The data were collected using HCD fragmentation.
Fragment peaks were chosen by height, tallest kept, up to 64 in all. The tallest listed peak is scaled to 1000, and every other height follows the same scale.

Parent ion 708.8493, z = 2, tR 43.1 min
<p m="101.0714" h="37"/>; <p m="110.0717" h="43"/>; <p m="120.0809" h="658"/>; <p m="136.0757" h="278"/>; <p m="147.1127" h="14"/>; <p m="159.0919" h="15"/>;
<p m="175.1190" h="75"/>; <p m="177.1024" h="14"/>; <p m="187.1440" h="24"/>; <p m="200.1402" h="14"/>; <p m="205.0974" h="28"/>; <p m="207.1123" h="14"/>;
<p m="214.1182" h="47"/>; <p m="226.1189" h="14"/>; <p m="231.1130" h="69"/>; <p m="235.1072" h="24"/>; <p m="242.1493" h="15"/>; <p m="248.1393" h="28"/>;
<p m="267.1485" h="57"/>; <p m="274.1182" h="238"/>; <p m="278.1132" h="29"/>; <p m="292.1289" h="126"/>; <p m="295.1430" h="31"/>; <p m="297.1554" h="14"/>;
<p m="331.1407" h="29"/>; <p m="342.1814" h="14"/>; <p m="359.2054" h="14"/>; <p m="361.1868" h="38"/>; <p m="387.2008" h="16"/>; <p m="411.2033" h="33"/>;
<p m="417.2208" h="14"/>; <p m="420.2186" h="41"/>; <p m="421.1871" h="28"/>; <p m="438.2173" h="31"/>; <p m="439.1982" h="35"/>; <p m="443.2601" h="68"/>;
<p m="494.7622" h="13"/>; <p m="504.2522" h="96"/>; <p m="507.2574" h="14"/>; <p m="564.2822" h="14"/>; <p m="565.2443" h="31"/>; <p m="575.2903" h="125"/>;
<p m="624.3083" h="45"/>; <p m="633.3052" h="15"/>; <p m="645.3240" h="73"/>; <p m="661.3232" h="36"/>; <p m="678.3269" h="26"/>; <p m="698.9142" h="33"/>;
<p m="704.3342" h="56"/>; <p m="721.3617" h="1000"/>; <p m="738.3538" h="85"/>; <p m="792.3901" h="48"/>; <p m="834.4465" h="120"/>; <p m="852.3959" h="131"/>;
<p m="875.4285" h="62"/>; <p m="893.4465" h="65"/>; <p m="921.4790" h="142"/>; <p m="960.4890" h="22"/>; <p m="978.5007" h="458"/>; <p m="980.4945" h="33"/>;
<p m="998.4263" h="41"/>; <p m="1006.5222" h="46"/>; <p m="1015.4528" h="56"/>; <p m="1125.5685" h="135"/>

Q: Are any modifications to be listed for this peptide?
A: No, none to report.

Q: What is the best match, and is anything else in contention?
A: GSFFGSLPGFSSAR
Confidence: 99%

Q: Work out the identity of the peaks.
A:
- y1, 175.12
- y4, 420.22
- y6, 624.31
- y7, 721.36
- y7(2+), 361.19
- y8, 834.45
- y9, 921.48
- y10, 978.50
- y11, 1125.57
- b3, 292.13
- b4, 439.20
- y7-NH3, 704.33
- y10-H2O, 960.49
- b3-H2O, 274.12
- b4-H2O, 421.19
- b6-H2O, 565.24
- b7-H2O, 678.33
- a4, 411.20
- internal FG-CO, 177.10
- internal FG, 205.10
- internal SF-CO, 207.11
- internal SF, 235.11
- internal FF-CO, 267.15
- internal FF, 295.14
- immonium F, 120.08

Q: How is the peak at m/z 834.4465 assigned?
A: Ion y8 is the peak at m/z 834.4465: the last 8 residues (LPGFSSAR), charge 1+.